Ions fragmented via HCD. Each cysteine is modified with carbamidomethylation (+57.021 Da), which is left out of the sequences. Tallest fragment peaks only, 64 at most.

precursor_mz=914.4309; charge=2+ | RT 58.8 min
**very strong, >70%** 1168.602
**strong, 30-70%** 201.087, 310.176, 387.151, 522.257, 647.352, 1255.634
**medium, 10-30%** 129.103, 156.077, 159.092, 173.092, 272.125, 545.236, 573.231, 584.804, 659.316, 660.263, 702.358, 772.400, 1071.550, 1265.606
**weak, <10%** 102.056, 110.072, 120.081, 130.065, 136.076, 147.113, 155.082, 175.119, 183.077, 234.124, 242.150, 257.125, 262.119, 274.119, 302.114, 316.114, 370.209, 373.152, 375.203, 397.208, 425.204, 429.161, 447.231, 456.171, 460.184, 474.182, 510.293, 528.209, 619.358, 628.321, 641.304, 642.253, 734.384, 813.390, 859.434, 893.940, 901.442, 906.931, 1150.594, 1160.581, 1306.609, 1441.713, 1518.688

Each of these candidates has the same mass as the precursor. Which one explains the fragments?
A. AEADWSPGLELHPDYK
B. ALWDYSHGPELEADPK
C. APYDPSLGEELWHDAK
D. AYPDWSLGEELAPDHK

The answer is A, AEADWSPGLELHPDYK.

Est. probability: 99%
Fragment annotation:
y10	1168.602
y4	522.257
b2	201.087
y11	1255.634
internal PGLELH	647.352
y2	310.176
b4	387.151
imm(W)	159.092
a2	173.092
a5	545.236
b6	660.263
y10^2+	584.804
y5	659.316
y1-H2O	129.103
b5	573.231
y9	1071.550
b3	272.125
y6	772.400
y1	147.113
y7	901.442
internal WS	274.119
y12	1441.713
internal EAD	316.114
b12	1306.609
internal PG	155.082
imm(H)	110.072
internal ADW	373.152
internal DW	302.114
y5-H2O	641.304
b2-H2O	183.077
imm(E)	102.056
b6-H2O	642.253
y11^2+	628.321
internal PGLE	397.208
internal PGLEL	510.293
internal ADWS	460.184
imm(Y)	136.076
y10-H2O	1150.594
y3	425.204
b14	1518.688